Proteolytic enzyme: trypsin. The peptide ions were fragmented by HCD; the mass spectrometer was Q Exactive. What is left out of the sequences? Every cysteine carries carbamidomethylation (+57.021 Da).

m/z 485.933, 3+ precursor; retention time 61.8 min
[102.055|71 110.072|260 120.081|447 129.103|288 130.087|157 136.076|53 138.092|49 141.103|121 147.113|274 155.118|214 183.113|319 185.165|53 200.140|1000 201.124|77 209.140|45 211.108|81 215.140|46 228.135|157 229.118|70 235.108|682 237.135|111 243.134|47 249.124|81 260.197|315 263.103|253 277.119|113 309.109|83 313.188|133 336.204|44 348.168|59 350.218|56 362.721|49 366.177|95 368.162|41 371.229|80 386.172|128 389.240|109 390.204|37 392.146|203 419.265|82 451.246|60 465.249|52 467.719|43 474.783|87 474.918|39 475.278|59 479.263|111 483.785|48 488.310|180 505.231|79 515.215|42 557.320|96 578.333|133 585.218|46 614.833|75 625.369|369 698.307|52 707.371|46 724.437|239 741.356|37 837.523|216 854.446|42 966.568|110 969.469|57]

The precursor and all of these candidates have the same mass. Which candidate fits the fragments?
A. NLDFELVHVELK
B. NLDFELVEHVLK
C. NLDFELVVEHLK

Option A. Series b and y, matched ions: 15 for A, 13 for B and 13 for C.

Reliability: 99%
Ions assigned:
147.11 y1 +K
260.20 y2 +L
389.24 y3 +E
488.31 y4 +V
625.37 y5 +H
313.19 y5^2
724.44 y6 +V
362.72 y6^2
837.52 y7 +L
419.27 y7^2
966.57 y8 +E
483.79 y8^2
557.32 y9^2 +F
614.83 y10^2 +D
228.14 b2 +NL
129.10 y1-18
130.09 y1-17
371.23 y3-18
474.78 y8-18^2
211.11 b2-17
200.14 a2
201.12 int(LD-28)
209.14 int(VH-28)
215.14 int(EL-28)
229.12 int(LD)
235.11 int(DF-28)
237.14 int(VH)
243.13 int(EL)
249.12 int(FE-28)
263.10 int(DF)
277.12 int(FE)
336.20 int(VHV)
348.17 int(HVE-18)
350.22 int(LVH)
366.18 int(HVE)
390.20 int(FEL)
392.15 int(DFE)
465.25 int(VHVE)
479.26 int(ELVH)
505.23 int(LDFE)
102.06 Imm-E
110.07 Imm-H
120.08 Imm-F